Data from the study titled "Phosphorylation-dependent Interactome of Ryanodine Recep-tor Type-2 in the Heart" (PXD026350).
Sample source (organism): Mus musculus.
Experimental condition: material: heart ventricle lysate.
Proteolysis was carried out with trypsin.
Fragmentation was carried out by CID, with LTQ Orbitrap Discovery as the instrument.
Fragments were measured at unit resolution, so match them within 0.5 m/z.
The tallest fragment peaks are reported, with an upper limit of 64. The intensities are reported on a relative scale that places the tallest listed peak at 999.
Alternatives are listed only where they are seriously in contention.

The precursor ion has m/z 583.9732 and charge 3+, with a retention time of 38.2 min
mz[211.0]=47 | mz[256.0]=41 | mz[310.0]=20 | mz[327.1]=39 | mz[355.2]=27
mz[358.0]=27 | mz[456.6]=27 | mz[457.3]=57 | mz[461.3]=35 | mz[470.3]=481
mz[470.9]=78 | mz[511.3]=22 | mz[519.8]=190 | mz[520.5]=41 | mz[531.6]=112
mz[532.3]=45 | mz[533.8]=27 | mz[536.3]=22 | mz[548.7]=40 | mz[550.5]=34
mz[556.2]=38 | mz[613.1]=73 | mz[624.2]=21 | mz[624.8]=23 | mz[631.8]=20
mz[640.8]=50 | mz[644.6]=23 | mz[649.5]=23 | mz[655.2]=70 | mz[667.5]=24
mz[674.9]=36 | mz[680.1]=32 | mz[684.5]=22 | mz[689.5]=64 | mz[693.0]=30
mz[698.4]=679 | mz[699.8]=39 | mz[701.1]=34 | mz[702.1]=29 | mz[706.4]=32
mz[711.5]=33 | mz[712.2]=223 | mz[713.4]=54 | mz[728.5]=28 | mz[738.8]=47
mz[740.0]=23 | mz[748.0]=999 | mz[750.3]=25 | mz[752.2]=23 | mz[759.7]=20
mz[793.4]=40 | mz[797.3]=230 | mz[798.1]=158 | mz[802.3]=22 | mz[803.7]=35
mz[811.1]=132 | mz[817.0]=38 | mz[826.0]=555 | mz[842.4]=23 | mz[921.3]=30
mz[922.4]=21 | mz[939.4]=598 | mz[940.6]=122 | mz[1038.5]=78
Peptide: VGVVDE[Methyl]VVPEDQVHSK, 85%; else VGVVD[Methyl]EVVPEDQVHSK, 5%
Precursor error: +1.9 ppm
Backbone bonds with an ion: 8 of 15
Observed mass: 1748.898 Da
Stretches of unproven order: D5-E6, E10-K16
Marked peaks (best match):
256.0 → b3
355.2 → b4
519.8 → y9^2+
613.1 → b6
698.4 → y12^2+
712.2 → b7
748.0 → y13^2+
797.3 → y14^2+
811.1 → b8
826.0 → y15^2+
842.4 → y7
939.4 → y8
1038.5 → y9